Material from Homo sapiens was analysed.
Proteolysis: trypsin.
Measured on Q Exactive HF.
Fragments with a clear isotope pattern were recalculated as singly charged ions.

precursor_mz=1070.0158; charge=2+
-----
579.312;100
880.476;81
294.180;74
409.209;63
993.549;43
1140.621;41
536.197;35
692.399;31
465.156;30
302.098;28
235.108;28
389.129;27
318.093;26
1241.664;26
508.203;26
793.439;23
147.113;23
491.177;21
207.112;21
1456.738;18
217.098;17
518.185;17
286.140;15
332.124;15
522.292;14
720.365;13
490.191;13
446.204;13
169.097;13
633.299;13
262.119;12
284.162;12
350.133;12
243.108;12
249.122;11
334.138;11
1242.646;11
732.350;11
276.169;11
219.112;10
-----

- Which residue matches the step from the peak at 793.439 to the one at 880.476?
  Peak-to-peak difference 87.037; matches serine (S), residue mass 87.032.

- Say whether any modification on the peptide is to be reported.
  No, none.

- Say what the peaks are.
  y1: 147.113
y2: 294.180
y3: 409.209
y4: 522.292
y5: 579.312
y6: 692.399
y7: 793.439
y8: 880.476
y9: 993.549
y10: 1140.621
y11: 1241.664
b2: 235.108
b3: 350.133
b4: 465.156
b5: 536.197
y2-H2O: 276.169
y13-NH3²⁺: 720.365
b2-H2O: 217.098
b3-H2O: 332.124
b5-H2O: 518.185
a2: 207.112
a5: 508.203
int(AF): 219.112
int(TF): 249.122
int(FN): 262.119
int(GID): 286.140
int(DDA): 302.098
int(SDD): 318.093
int(DAF): 334.138
int(SDDA): 389.129

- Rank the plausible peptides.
  FSDDAFNTTFISTIGIDFK
Assignment confidence: confident

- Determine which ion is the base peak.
  The ion y5 accounts for m/z 579.312: the last 5 residues (GIDFK), charge 1+.